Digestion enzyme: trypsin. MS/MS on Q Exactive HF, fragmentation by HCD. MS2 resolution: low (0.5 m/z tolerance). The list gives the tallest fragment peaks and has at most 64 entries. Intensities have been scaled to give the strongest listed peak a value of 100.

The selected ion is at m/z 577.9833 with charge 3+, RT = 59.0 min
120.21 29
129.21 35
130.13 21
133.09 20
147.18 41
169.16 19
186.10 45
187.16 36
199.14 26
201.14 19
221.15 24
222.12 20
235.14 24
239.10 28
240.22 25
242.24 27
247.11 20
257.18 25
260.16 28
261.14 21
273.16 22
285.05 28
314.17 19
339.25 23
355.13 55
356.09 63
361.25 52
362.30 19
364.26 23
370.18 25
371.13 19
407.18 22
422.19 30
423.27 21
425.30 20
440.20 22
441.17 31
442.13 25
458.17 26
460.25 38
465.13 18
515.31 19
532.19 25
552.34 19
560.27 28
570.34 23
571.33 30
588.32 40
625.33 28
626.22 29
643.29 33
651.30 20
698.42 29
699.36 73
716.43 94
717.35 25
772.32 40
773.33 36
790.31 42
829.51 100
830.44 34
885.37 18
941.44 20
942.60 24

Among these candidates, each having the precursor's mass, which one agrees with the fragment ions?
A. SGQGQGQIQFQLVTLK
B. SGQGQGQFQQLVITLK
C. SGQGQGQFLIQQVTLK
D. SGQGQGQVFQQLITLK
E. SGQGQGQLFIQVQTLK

Final answer: C, SGQGQGQFLIQQVTLK. The b and y ions that match come to 9 for A, 10 for B, 14 for C, 9 for D and 11 for E.

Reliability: very high, 99%
Peak labels: {"147.18": "y1", "260.16": "y2", "361.25": "y3", "460.25": "y4", "588.32": "y5", "716.43": "y6", "829.51": "y7", "942.60": "y8", "273.16": "b3", "458.17": "b5", "515.31": "b6", "643.29": "b7", "790.31": "b8", "570.34": "y5-H2O", "571.33": "y5-NH3", "698.42": "y6-H2O", "699.36": "y6-NH3", "440.20": "b5-H2O", "441.17": "b5-NH3", "626.22": "b7-NH3", "120.21": "imm F", "717.35": "y6 isotope", "830.44": "y7 isotope"}